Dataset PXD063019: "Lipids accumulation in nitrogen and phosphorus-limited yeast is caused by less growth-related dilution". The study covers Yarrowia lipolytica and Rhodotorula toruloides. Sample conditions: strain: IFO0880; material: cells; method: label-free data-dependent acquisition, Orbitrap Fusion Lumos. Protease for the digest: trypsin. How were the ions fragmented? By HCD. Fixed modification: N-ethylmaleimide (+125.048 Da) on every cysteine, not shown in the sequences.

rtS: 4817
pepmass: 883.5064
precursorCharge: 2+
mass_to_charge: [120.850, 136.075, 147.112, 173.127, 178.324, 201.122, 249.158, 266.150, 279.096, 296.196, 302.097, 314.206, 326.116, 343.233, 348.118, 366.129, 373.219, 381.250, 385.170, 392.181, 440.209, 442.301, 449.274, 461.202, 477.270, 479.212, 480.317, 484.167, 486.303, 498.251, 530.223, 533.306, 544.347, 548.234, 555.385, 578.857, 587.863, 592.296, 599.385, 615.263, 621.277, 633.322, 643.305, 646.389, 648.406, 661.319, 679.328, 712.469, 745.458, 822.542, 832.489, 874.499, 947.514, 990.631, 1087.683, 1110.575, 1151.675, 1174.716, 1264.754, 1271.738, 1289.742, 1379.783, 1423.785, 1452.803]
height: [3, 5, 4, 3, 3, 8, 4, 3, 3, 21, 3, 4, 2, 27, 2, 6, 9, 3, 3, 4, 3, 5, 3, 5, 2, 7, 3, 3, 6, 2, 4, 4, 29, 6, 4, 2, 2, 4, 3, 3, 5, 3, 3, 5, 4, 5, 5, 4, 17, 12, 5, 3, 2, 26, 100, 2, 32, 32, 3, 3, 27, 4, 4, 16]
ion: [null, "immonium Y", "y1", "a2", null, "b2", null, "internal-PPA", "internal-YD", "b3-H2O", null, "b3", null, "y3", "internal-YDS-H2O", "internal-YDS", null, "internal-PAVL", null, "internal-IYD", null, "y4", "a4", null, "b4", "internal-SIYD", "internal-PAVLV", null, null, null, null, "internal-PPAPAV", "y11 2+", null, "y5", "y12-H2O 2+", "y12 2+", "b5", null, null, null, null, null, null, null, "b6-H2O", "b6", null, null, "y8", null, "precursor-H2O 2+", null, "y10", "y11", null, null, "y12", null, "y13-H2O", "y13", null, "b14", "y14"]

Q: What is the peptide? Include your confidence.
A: LSIYDSPPAPAVLVPVK - 99%
Likely also present: EAGEDLPENVLLLPTR/2 at m/z 883.47, with 373.219 y3 | 486.303 y4 | 599.385 y5 | 615.263 b6 | 712.469 y6 | 1151.675 y10 | 1264.754 y11 | 1379.783 y12